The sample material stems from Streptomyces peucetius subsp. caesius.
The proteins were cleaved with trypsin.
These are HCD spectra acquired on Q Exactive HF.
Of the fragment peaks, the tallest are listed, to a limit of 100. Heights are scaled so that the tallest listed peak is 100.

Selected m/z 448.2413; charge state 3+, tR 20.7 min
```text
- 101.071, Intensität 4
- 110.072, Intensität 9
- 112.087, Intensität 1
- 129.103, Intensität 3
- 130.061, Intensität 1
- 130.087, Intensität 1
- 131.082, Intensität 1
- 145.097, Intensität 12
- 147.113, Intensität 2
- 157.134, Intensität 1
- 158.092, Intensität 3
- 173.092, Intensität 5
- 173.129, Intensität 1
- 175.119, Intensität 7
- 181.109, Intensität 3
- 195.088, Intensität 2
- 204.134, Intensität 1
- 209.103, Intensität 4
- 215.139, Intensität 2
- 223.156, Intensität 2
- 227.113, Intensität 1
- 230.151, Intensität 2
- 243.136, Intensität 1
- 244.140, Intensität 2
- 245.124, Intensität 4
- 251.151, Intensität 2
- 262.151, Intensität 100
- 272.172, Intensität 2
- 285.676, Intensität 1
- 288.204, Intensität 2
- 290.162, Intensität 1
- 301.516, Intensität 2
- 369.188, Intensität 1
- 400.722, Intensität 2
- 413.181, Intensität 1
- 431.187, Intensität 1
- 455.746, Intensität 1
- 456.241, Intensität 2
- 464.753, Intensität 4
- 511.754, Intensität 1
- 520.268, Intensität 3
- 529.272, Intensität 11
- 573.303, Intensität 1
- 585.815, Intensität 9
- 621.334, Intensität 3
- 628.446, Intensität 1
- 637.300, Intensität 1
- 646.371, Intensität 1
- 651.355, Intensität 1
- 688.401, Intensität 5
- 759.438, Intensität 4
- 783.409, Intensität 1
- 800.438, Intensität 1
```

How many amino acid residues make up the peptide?
Residues: 12.

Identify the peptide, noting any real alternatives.
TAIEQTEAARPR (prob. 0.99)

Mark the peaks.
imm. Q at 101.071 | imm. R-NH3 at 112.087 | a2 at 145.097 | y1-NH3 at 158.092 | b2 at 173.092 | y1 at 175.119 | y2 at 272.172 | y5(2+) at 285.676 | y7(2+) at 400.722 | y8-H2O(2+) at 455.746 | y8-NH3(2+) at 456.241 | y8(2+) at 464.753 | y9-H2O(2+) at 520.268 | y9(2+) at 529.272 | y10(2+) at 585.815 | y11(2+) at 621.334 | y7-NH3 at 783.409 | y7 at 800.438